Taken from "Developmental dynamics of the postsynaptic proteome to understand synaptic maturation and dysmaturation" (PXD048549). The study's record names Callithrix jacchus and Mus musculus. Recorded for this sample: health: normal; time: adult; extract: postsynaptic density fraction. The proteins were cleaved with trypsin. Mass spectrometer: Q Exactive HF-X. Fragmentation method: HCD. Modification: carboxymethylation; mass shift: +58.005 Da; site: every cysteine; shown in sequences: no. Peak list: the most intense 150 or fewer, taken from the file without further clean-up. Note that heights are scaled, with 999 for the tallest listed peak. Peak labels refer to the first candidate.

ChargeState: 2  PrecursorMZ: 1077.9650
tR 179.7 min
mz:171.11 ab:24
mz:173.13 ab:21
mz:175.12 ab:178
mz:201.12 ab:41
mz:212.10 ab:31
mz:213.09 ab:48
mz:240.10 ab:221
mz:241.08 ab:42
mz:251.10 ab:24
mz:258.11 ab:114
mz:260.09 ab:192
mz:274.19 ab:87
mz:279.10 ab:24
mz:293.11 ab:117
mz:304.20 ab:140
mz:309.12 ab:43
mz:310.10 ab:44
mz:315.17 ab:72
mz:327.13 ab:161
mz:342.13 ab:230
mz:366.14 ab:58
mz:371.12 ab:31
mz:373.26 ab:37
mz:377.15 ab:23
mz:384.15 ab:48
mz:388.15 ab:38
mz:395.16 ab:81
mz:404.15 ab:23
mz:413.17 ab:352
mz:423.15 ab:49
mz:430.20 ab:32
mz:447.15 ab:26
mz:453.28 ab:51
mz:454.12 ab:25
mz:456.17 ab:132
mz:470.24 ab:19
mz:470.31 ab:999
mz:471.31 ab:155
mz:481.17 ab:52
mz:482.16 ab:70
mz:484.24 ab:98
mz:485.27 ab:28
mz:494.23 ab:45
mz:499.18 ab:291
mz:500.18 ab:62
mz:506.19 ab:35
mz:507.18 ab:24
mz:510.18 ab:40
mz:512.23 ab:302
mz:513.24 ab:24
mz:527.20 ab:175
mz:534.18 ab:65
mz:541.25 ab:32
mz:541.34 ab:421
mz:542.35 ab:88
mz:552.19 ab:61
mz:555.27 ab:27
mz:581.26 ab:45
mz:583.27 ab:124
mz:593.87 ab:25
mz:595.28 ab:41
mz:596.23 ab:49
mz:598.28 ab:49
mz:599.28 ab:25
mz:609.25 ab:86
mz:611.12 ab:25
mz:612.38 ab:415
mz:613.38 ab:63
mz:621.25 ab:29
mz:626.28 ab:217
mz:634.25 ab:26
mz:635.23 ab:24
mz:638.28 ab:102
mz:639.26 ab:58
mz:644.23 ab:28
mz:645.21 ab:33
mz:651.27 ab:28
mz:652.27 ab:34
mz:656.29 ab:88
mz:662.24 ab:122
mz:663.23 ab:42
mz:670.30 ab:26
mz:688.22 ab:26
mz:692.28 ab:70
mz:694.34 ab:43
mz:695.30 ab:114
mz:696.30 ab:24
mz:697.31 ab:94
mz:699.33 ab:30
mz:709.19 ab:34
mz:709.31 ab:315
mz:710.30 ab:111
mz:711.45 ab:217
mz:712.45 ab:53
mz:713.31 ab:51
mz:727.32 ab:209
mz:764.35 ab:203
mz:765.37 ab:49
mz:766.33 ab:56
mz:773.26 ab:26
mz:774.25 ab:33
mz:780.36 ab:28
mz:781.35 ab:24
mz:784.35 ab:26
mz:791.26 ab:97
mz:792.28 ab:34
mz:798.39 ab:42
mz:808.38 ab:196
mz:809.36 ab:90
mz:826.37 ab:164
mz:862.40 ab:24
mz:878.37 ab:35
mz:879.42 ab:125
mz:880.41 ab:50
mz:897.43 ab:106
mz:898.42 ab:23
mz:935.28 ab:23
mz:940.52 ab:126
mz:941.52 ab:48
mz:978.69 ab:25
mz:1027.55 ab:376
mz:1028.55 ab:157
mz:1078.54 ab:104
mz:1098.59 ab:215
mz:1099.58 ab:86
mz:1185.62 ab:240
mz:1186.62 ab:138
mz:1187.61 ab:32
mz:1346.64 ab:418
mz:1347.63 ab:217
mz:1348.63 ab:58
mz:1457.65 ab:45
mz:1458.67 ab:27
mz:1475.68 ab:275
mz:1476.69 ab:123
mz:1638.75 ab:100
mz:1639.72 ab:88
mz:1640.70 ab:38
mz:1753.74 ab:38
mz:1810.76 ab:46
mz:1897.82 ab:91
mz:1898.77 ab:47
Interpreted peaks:
mz,ion
175.12,y1
274.19,y2
373.26,y3
470.31,y4
541.34,y5
612.38,y6
711.45,y7
940.52,y9
1027.55,y10
1098.59,y11
1185.62,y12
1346.64,y13
1475.68,y14
1638.75,y15
1897.82,y18
258.11,b2
453.28,y4-NH3
1457.65,y14-H2O
240.10,b2-H2O
241.08,b2-NH3
327.13,b3-H2O
384.15,b4-H2O
499.18,b5-H2O
662.24,b6-H2O
663.23,b6-NH3
251.10,int. DY-CO
260.09,int. SGD
279.10,int. DY
293.11,int. YE
423.15,int. SGDY
471.31,y4 isotope
500.18,b5-H2O isotope
542.35,y5 isotope
613.38,y6 isotope
712.45,y7 isotope
941.52,y9 isotope
1028.55,y10 isotope
1099.58,y11 isotope
1186.62,y12 isotope
1347.63,y13 isotope
1348.63,y13 2nd isotope
1476.69,y14 isotope
Sequences that fit:
1) EQSGDYECSASNDVAAPVVR, near certain, 99%
PTMs: only the fixed ones
Molecular formula: C87H135N25O37S
Matched intensity: 51%
Protein match: Neurotrimin (NTM, A0A8I3X5W0)
Protein positions: 245-264
Species: Callithrix jacchus
Measured neutral mass: 2153.915 Da